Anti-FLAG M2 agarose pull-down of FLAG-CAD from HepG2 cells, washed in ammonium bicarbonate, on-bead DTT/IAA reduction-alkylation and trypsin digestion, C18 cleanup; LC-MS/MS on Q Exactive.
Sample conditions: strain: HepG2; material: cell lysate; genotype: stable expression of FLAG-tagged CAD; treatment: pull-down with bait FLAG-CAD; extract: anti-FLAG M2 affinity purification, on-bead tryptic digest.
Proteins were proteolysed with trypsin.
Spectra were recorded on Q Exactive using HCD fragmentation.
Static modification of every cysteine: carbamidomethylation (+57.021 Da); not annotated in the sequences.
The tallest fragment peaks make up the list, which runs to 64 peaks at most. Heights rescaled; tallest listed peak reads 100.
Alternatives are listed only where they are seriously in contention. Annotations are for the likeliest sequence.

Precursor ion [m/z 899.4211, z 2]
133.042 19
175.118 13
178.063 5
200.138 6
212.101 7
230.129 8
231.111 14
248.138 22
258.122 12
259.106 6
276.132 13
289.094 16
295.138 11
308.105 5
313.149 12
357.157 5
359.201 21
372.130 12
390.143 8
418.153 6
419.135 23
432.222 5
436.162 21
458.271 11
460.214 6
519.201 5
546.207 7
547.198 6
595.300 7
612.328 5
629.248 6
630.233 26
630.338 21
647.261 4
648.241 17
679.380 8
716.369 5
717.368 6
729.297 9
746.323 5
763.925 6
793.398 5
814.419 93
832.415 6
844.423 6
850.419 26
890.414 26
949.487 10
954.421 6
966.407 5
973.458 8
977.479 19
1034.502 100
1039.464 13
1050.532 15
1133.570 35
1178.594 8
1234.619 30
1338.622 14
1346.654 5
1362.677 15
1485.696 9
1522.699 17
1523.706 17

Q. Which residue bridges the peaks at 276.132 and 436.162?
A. The interval measures 160.030 and matches cysteine (C) with carbamidomethylation, residue mass 160.031.

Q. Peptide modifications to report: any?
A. No reportable modification.

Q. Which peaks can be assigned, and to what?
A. y3 +RPS at 359.201 | y4 +V at 458.271 | y6 +CV at 717.368 | y7 +P at 814.419 | y8 +Y at 977.479 | y9 +G at 1034.502 | y10 +V at 1133.570 | y11 +T at 1234.619 | y12 +Q at 1362.677 | y13 +C at 1522.699 | b2 +QF at 276.132 | b3 +C at 436.162 | b2-18 at 258.122 | b2-17 at 259.106 | b3-18 at 418.153 | b3-17 at 419.135 | b4-18 at 546.207 | b4-17 at 547.198 | b5-18 at 647.261 | b5-17 at 648.241 | b6-18 at 746.323 | b8-18 at 966.407 | a2 at 248.138 | parent-18^2 at 890.414 | int. CQ at 289.094 | int. FC at 308.105 | int. PCV at 357.157 | int. CQT-18 at 372.130 | int. CQT at 390.143 | int. PCVVR at 612.328 | immonium C(cam) at 133.042 | y13 13C at 1523.706

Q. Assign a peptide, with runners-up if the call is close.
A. QFCQTVGYPCVVRPS (confident)

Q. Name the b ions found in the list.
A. b2 and b3.

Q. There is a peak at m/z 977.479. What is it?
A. The m/z 977.479 peak is y8, meaning the last 8 residues (YPCVVRPS), charge 1+.